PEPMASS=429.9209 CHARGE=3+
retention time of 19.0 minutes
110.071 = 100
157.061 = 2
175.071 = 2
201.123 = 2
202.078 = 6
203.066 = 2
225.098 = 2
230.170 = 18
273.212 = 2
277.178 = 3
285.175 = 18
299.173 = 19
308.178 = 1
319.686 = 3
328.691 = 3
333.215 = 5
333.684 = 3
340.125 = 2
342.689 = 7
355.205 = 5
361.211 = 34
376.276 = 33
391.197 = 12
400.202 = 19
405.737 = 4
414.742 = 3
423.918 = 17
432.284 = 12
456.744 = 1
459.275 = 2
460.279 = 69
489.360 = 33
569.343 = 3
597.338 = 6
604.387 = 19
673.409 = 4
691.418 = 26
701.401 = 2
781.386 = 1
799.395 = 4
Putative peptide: (tmt)-MVHSDLK(tmt)
Chance of being right: 0.99
Molecular formula: C51[13C]8H100N12[15N]2O15S; Monoisotopic mass: 1286.7422 Da; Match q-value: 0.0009; Termini: one end was not made by the enzyme; Order not shown by the fragments: none
Ion assignments:
imm H: 110.071
int. SD-28: 175.071
int. SD: 203.066
int. HS: 225.098
intact tag: 230.170
b3^2: 299.173
a1: 333.215
b4-18^2: 333.684
int. HSD: 340.125
b4^2: 342.689
b1: 361.211
y1: 376.276
b5-18^2: 391.197
b5^2: 400.202
y5-18^2: 405.737
y5^2: 414.742
precursor-18^3: 423.918
a2: 432.284
b6^2: 456.744
b2: 460.279
y2: 489.360
a3: 569.343
b3: 597.338
y3: 604.387
y4-18: 673.409
y4: 691.418
b5-18: 781.386
b5: 799.395

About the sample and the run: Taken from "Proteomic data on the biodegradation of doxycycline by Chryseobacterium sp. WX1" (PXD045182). The sample was sourced from Chryseobacterium sp. P567. For digestion, trypsin was used. Instrument: Orbitrap Exploris 480, HCD.